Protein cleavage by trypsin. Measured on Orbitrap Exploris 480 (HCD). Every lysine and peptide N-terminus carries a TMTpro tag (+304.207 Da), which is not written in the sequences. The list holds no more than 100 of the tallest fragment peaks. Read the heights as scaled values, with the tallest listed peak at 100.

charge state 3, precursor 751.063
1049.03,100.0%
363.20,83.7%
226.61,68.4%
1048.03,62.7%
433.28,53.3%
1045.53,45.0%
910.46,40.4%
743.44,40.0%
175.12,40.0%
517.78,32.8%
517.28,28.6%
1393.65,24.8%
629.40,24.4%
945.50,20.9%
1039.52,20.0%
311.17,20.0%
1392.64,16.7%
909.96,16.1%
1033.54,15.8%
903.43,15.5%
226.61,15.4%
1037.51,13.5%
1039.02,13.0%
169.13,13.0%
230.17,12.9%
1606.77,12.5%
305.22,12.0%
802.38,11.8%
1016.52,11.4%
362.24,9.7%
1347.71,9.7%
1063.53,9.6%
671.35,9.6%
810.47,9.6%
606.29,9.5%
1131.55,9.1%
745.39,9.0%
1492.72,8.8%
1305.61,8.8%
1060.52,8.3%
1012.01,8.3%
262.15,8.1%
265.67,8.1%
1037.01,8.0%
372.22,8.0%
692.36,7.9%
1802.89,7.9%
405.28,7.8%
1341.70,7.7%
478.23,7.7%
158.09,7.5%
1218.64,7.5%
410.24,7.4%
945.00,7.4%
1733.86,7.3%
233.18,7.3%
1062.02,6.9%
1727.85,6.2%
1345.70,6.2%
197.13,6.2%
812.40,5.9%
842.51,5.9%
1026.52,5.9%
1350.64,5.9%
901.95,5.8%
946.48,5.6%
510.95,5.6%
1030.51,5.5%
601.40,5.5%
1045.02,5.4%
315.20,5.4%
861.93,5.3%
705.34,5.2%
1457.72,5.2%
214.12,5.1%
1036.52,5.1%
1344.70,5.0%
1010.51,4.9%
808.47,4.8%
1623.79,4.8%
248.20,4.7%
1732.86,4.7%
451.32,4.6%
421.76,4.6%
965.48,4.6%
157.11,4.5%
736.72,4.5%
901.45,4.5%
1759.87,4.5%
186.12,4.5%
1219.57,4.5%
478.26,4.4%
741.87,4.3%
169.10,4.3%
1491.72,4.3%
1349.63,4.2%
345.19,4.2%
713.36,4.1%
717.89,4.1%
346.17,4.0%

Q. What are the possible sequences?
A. GAPVNVSSSDLTGRQDTSR
Estimated probability: 0.99

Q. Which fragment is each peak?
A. 363.20 is y3, 433.28 is b2, 743.44 is b5, 175.12 is y1, 517.78 is y9^2 13C, 517.28 is y9^2, 1393.65 is y13-NH3 13C, 629.40 is b4, 311.17 is int PVN, 1392.64 is y13-NH3, 909.96 is y17^2, 1033.54 is y9, 903.43 is y8-NH3, 305.22 is tag ion, 802.38 is y7-NH3, 1016.52 is y9-NH3, 362.24 is b1, 606.29 is y5, 1131.55 is y10-NH3, 745.39 is precursor-NH3^3, 1305.61 is y12-NH3, 262.15 is y2, 405.28 is a2, 478.23 is y4, 158.09 is y1-NH3, 1218.64 is b10, 410.24 is int PVNV, 945.00 is b16^2, 842.51 is b6, 901.95 is y17-NH3^2 13C, 601.40 is a4, 705.34 is y13^2, 157.11 is y1-H2O, 901.45 is y17-NH3^2, 1491.72 is y14-NH3, 345.19 is y3-H2O, 346.17 is y3-NH3

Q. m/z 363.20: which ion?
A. Identity of m/z 363.20: y3 - the last 3 residues (TSR), charge 1+.

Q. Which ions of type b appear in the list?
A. b1, b2, b4, b5, b6, b10 and b16.

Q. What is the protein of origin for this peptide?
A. Casein kinase I isoform delta (Csnk1d, Q9DC28), residues 376 to 394.